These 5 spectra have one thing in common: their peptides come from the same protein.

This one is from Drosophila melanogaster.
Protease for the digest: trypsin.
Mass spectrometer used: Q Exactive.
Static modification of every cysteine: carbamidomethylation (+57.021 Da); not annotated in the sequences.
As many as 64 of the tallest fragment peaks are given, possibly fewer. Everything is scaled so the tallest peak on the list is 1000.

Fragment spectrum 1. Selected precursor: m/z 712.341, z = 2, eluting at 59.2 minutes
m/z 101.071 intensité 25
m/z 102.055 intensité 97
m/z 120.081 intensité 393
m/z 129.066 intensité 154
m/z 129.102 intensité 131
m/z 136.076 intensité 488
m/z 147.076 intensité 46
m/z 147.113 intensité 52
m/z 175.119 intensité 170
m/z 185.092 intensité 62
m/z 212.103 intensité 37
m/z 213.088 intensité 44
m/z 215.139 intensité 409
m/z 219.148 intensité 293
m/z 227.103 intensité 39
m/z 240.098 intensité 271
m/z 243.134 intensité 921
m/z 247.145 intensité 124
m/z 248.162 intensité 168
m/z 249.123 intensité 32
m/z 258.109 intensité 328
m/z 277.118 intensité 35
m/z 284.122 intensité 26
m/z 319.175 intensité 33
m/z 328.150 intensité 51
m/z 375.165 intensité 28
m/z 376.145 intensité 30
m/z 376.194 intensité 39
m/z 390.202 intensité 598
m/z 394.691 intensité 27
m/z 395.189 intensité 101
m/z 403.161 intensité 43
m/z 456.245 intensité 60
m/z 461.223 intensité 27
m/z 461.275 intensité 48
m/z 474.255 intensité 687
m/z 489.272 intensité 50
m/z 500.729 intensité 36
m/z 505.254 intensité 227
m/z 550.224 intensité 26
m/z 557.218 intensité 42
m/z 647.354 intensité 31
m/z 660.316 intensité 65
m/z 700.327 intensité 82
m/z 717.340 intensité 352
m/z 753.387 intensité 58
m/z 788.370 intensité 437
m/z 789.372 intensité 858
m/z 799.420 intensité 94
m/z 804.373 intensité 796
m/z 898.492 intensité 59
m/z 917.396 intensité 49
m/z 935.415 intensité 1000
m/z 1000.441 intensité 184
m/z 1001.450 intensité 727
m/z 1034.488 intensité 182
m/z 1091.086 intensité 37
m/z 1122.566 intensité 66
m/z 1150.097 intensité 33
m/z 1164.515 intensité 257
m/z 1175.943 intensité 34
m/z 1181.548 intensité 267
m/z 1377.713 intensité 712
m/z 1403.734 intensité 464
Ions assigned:
m/z 147.113: y1 +K
m/z 248.162: y2 +T
m/z 474.255: y4 +PE
m/z 660.316: y6 +GE
m/z 717.340: y7 +G
m/z 804.373: y8 +S
m/z 935.415: y9 +M
m/z 1034.488: y10 +V
m/z 1181.548: y11 +F
m/z 243.134: b2 +LE
m/z 390.202: b3 +F
m/z 489.272: b4 +V
m/z 129.102: y1-H2O
m/z 456.245: y4-H2O
m/z 917.396: y9-H2O
m/z 1164.515: y11-NH3
m/z 215.139: a2
m/z 461.275: a4
m/z 219.148: internal FV-CO
m/z 227.103: internal EP
m/z 247.145: internal FV
m/z 249.123: internal EF-CO
m/z 277.118: internal EF
m/z 284.122: internal GEP
m/z 328.150: internal PET
m/z 102.055: imm(E)
m/z 120.081: imm(F)
Call: LEFVMSGGEPETK (secure)
Further peaks fit a co-eluting peptide: EQYPDPADWSGR [z=2] - y1 175.119, b2 258.109, y3 319.175, y4 505.254, y7 788.370, y9 1000.441

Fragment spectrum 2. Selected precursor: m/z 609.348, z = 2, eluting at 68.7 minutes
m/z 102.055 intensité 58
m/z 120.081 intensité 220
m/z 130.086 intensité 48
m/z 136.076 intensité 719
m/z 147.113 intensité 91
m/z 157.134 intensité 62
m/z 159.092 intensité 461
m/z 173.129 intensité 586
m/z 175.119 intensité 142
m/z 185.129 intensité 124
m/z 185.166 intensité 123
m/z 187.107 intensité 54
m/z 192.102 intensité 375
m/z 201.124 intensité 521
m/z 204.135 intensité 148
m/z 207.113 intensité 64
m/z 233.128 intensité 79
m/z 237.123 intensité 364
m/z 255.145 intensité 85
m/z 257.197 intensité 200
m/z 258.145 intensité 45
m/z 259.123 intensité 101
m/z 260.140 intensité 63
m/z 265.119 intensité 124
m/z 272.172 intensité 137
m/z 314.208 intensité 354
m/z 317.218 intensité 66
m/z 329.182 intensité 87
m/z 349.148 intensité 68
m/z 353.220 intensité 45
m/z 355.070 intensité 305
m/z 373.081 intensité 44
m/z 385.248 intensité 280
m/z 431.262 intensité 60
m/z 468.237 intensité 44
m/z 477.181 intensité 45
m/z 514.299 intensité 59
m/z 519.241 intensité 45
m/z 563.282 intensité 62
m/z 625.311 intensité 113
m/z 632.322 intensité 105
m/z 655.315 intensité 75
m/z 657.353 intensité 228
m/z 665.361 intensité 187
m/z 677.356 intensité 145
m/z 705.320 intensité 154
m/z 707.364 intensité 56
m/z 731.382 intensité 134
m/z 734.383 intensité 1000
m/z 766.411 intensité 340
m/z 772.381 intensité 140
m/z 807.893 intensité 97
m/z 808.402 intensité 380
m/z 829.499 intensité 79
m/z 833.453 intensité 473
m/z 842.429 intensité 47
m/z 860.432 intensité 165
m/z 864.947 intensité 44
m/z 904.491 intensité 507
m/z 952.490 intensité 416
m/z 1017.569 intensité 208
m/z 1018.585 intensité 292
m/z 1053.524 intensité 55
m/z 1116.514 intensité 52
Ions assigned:
m/z 175.119: y1 +R
m/z 272.172: y2 +P
m/z 514.299: y4 +EI
m/z 677.356: y5 +Y
m/z 734.383: y6 +G
m/z 904.491: y8 +AV
m/z 1017.569: y9 +L
m/z 201.124: b2 +SI
m/z 314.208: b3 +L
m/z 385.248: b4 +A
m/z 255.145: y2-NH3
m/z 173.129: a2
m/z 157.134: internal LA-CO
m/z 185.129: internal LA
m/z 102.055: imm(E)
m/z 136.076: imm(Y)
Call: SILAVGYEIPR (secure)
Further peaks fit a co-eluting peptide: YTWTSFNIGK [z=2] - y1 147.113, y2 204.135, b2 265.119, y3 317.218, y4 431.262, y6 665.361, y7 766.411, y8 952.490

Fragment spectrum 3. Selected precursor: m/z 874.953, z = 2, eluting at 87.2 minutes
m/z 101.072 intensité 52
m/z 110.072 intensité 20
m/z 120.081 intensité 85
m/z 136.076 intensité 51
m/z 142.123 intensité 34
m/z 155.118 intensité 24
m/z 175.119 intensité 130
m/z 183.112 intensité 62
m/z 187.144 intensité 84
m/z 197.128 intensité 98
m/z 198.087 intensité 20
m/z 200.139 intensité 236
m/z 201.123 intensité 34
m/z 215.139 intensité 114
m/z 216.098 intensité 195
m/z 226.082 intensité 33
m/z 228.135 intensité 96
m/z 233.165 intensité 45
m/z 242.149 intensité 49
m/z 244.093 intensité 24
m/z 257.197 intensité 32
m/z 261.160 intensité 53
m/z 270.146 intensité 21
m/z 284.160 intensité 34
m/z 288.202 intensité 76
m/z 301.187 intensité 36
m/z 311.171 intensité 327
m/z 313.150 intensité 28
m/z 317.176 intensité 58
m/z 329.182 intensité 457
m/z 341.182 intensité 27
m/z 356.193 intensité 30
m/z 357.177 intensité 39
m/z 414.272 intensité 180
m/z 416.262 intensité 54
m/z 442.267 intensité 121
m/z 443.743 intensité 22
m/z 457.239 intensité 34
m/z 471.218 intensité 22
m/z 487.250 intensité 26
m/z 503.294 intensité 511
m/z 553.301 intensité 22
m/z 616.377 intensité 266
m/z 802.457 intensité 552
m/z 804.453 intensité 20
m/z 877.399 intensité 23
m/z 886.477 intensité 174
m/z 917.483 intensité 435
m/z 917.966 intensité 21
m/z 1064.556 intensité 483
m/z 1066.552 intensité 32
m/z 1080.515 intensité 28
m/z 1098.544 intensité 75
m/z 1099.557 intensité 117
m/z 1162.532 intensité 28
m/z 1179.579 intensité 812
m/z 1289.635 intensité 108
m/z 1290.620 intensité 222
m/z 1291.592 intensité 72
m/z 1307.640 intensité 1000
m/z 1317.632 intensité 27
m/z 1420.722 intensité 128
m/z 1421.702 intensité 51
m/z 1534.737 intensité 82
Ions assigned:
m/z 175.119: y1 +R
m/z 288.202: y2 +L
m/z 416.262: y3 +Q
m/z 503.294: y4 +S
m/z 616.377: y5 +I
m/z 802.457: y6 +W
m/z 917.483: y7 +D
m/z 1064.556: y8 +F
m/z 1179.579: y9 +D
m/z 1307.640: y10 +Q
m/z 1420.722: y11 +I
m/z 215.139: b2 +IT
m/z 329.182: b3 +N
m/z 442.267: b4 +I
m/z 1289.635: y10-H2O
m/z 1290.620: y10-NH3
m/z 197.128: b2-H2O
m/z 311.171: b3-H2O
m/z 553.301: b5-NH3
m/z 187.144: a2
m/z 301.187: a3
m/z 414.272: a4
m/z 183.112: internal IS-H2O
m/z 198.087: internal TN-H2O
m/z 200.139: internal NI-CO
m/z 201.123: internal IS
m/z 216.098: internal TN
m/z 228.135: internal NI
m/z 242.149: internal IQ
m/z 244.093: internal QD
m/z 356.193: internal NIQ
m/z 357.177: internal IQD
m/z 457.239: internal TNIQ
m/z 471.218: internal NIQD
m/z 101.072: imm(Q)
m/z 120.081: imm(F)
Call: ITNIQDFDWISQLR (secure)

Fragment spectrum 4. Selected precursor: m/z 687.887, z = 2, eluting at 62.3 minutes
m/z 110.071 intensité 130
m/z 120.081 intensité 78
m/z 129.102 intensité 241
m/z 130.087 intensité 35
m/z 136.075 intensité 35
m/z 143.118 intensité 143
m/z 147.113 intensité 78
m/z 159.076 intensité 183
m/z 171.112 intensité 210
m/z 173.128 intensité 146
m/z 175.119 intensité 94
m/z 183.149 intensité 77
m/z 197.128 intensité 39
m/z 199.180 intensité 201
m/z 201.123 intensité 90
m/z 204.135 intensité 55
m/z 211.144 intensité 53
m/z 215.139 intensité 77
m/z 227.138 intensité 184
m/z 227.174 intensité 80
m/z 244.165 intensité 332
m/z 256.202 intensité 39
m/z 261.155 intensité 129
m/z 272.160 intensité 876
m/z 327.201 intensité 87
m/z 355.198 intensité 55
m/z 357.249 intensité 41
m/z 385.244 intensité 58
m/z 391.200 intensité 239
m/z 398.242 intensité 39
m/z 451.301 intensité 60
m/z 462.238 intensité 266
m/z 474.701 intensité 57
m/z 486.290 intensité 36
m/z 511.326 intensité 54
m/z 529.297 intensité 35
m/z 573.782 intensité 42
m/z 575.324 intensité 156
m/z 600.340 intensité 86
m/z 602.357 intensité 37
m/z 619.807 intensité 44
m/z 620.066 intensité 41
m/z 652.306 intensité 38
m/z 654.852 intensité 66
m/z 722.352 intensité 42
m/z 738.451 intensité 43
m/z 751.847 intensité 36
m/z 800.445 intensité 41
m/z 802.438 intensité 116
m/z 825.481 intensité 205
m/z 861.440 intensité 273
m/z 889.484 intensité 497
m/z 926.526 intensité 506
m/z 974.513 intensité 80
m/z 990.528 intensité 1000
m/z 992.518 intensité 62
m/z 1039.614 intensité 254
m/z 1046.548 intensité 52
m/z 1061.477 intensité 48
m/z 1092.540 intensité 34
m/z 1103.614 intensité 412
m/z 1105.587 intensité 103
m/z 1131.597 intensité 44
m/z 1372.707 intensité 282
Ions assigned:
m/z 147.113: y1 +K
m/z 244.165: y2 +P
m/z 391.200: y3 +M(ox)
m/z 462.238: y4 +A
m/z 575.324: y5 +L
m/z 802.438: y7 +NL
m/z 889.484: y8 +S
m/z 990.528: y9 +T
m/z 1103.614: y10 +I
m/z 159.076: b2 +SA
m/z 272.160: b3 +I
m/z 385.244: b4 +I
m/z 486.290: b5 +T
m/z 800.445: b8 +SNL
m/z 1131.597: b11 +LAM(ox)
m/z 129.102: y1-H2O
m/z 130.087: y1-NH3
m/z 227.138: y2-NH3
m/z 327.201: y3-CH4SO
m/z 398.242: y4-CH4SO
m/z 511.326: y5-CH4SO
m/z 738.451: y7-CH4SO
m/z 825.481: y8-CH4SO
m/z 926.526: y9-CH4SO
m/z 1039.614: y10-CH4SO
m/z 600.340: y11-NH3^2
m/z 357.249: a4
m/z 197.128: internal IT-H2O
m/z 199.180: internal II-CO
m/z 215.139: internal IT
m/z 227.174: internal II
Call: SAIITSNLLAM(ox)PK (secure)

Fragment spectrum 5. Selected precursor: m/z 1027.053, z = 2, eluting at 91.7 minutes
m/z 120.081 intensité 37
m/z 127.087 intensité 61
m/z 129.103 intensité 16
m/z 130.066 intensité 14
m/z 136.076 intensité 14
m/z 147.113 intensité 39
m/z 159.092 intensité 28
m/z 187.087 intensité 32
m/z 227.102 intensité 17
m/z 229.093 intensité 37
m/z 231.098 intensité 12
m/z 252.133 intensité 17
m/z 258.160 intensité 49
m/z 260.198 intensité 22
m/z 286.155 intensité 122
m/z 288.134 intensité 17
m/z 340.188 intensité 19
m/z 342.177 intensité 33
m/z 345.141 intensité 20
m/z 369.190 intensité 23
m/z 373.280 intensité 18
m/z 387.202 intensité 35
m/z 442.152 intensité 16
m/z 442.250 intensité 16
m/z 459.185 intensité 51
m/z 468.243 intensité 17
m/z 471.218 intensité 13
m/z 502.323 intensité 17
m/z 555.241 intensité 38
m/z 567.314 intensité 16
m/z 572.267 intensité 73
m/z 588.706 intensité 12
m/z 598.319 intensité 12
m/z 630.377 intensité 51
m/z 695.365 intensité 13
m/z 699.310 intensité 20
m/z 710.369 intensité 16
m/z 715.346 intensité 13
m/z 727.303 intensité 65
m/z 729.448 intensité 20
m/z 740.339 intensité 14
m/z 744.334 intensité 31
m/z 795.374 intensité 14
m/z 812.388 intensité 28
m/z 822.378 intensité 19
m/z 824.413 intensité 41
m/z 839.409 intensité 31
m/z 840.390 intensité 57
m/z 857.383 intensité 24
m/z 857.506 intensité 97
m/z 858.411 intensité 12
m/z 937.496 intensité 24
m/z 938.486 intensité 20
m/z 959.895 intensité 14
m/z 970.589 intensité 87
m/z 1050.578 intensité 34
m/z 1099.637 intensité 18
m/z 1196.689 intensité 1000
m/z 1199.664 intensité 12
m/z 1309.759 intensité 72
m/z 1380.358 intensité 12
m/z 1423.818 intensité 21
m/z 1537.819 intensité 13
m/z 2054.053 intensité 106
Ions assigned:
m/z 147.113: y1 +K
m/z 260.198: y2 +L
m/z 373.280: y3 +L
m/z 502.323: y4 +E
m/z 630.377: y5 +Q
m/z 729.448: y6 +V
m/z 857.506: y8 +GA
m/z 970.589: y9 +L
m/z 1099.637: y10 +E
m/z 1196.689: y11 +P
m/z 1309.759: y12 +L
m/z 1423.818: y13 +N
m/z 286.155: b2 +VW
m/z 387.202: b3 +T
m/z 744.334: b6 +ENN
m/z 129.103: y1-H2O
m/z 369.190: b3-H2O
m/z 727.303: b6-NH3
m/z 839.409: b7-H2O
m/z 840.390: b7-NH3
m/z 258.160: a2
m/z 227.102: internal PE
m/z 229.093: internal NN
m/z 231.098: internal TE
m/z 288.134: internal WT
m/z 340.188: internal LPE
m/z 342.177: internal NNL
m/z 345.141: internal TEN
m/z 459.185: internal TENN
m/z 468.243: internal PELGA
m/z 471.218: internal ENNL
m/z 567.314: internal PELGAV
m/z 159.092: imm(W)
Call: VWTENNLPELGAVQELLK (secure)

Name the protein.
Dynein, axonemal, heavy chain 3, isoform D (Dnah3, Q9VZ77).